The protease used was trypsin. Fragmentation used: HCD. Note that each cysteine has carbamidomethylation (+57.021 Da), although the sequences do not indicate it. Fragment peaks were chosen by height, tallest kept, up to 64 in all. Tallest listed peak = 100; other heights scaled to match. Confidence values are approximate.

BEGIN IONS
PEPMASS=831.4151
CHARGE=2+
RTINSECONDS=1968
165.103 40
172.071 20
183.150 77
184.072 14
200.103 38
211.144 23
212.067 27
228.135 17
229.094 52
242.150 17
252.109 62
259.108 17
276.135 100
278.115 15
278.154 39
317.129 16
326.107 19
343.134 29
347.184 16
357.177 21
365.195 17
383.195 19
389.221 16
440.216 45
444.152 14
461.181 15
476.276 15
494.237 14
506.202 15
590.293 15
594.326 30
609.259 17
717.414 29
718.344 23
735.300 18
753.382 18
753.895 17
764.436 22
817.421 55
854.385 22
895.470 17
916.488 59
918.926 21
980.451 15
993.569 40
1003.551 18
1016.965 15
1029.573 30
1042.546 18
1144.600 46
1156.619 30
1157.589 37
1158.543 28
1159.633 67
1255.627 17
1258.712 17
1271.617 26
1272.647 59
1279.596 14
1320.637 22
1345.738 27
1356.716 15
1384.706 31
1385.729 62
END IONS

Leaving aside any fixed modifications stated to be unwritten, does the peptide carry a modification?
No modification to report.

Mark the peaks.
b2 172.071
b3-NH3 212.067
b3 229.094
b4-NH3 326.107
b4 343.134
y4 476.276
b5 506.202
y6 717.414
y8 993.569
y9 1156.619

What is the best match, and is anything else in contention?
NGGNYYYILQTDIK (99%)
Probable second peptide in the scan: NNNYDFMAVYNVAK (2+), giving y5 594.326, y7 764.436, y8 895.470, y9 1042.546, y11 1320.637